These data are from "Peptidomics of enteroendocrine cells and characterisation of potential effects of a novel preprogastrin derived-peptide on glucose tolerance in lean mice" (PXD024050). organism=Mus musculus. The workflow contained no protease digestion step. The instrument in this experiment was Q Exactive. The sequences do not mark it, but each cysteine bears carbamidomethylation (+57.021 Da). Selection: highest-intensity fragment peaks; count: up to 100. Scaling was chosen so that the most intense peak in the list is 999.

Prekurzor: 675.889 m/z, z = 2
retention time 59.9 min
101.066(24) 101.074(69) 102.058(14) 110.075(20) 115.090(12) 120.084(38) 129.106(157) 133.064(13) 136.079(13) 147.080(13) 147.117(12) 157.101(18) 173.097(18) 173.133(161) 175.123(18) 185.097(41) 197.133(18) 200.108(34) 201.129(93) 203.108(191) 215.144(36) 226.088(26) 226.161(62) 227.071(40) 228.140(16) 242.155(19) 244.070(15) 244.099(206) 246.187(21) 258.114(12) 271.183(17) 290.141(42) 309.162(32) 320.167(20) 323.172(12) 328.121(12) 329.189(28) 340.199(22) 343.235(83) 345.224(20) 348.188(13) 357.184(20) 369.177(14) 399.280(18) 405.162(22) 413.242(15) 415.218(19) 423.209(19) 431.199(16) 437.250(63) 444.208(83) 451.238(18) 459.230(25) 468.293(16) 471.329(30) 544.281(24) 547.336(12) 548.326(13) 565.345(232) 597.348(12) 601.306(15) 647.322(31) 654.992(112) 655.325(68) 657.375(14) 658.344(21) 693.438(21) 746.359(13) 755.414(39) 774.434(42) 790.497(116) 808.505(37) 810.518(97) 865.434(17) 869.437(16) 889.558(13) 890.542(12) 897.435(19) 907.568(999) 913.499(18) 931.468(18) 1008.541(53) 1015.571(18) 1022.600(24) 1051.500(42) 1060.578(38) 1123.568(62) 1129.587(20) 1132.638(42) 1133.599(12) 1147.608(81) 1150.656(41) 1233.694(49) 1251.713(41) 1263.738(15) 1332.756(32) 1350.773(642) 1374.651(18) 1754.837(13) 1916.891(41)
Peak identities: y3 at 343.24 | y4 at 471.33 | y7 at 810.52 | y8 at 907.57 | y9 at 1022.60 | y10 at 1150.66 | y11 at 1263.74 | b4 at 444.21 | b9 at 1008.54 | b11 at 1233.69 | y8-NH3 at 890.54 | y10-H2O at 1132.64 | parent at 1350.77 | internal PNK at 340.20 | internal PPNK at 437.25 | internal PNKK at 468.29 | internal PPNKK at 565.35 | internal PNKKPK at 693.44
Best hit: SLQDPPNKKPKV
Chance of being right: 0.99
Modifications: none; Formula: C60H103N17O18; Share of listed intensity explained: 47%; Backbone bonds with an ion: 8 of 11; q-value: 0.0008; Protein: UDP-glucose 6-dehydrogenase (Ugdh, O70475); Protein's organism: Mus musculus; Observed mass: 1349.763 Da; Order not fixed by the main ion series: P6-K8, P10-K11